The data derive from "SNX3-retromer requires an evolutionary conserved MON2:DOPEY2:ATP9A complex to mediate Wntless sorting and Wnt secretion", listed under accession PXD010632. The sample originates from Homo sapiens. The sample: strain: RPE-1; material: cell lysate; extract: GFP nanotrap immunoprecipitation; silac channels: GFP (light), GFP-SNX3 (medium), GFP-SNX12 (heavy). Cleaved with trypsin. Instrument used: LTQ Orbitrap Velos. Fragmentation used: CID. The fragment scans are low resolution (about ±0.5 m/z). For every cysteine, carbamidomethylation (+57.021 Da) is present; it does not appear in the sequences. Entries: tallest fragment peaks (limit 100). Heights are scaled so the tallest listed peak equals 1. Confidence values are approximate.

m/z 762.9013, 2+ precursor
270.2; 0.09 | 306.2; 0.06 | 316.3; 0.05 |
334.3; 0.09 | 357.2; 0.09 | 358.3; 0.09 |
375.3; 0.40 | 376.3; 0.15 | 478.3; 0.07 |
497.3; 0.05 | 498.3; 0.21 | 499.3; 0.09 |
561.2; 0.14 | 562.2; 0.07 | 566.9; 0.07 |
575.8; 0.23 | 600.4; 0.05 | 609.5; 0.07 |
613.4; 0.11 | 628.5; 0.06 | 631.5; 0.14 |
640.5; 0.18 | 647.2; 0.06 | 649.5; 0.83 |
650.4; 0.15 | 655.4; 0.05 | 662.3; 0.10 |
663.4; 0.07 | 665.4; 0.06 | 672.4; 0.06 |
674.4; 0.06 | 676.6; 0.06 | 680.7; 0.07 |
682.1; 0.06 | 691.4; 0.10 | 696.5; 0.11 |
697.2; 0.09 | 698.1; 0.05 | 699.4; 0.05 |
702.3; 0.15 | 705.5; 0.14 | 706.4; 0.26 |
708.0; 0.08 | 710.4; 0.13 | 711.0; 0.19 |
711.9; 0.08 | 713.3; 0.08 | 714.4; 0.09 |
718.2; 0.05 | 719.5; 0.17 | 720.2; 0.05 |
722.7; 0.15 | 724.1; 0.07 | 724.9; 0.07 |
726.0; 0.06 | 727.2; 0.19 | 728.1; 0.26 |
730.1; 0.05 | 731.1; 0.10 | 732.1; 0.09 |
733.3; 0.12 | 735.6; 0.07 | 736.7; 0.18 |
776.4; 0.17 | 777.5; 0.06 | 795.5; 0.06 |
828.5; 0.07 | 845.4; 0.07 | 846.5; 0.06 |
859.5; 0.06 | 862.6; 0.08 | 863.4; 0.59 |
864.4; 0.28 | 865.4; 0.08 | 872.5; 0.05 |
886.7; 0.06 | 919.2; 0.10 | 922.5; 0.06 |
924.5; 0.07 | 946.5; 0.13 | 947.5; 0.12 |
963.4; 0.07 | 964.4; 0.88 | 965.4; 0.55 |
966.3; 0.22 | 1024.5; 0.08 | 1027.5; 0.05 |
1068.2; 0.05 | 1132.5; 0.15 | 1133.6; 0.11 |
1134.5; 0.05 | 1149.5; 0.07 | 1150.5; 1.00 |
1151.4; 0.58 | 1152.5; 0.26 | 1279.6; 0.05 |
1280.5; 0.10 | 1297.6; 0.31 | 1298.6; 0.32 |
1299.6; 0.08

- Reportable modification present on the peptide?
  Yes (a SILAC label on K11 and a SILAC label on K12).

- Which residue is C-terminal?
  That is lysine (K).

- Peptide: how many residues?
  Length: 12 residues.

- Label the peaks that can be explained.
  498.3 → y4
613.4 → y5 +D
776.4 → y6 +Y
863.4 → y7 +S
964.4 → y8 +T
1150.5 → y9 +W
575.8 → y9²⁺
1297.6 → y10 +F
649.5 → y10²⁺
375.3 → b3 +NLF
561.2 → b4 +W
662.3 → b5 +T
1027.5 → b8 +SYD
845.4 → y7-H2O
946.5 → y8-H2O
1132.5 → y9-H2O
1279.6 → y10-H2O
1280.5 → y10-NH3
376.3 → b3 iso1
499.3 → y4 iso1
777.5 → y6 iso1
864.4 → y7 iso1
965.4 → y8 iso1
1133.6 → y9-H2O iso1
1151.4 → y9 iso1
1298.6 → y10 iso1

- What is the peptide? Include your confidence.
  NLFWTSYDTNK(+4.03)K(+4.03)
Assignment confidence: 99%

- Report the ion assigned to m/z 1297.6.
  You are looking at y10 at m/z 1297.6, which corresponds to the last 10 residues (FWTSYDTNKK), charge 1+.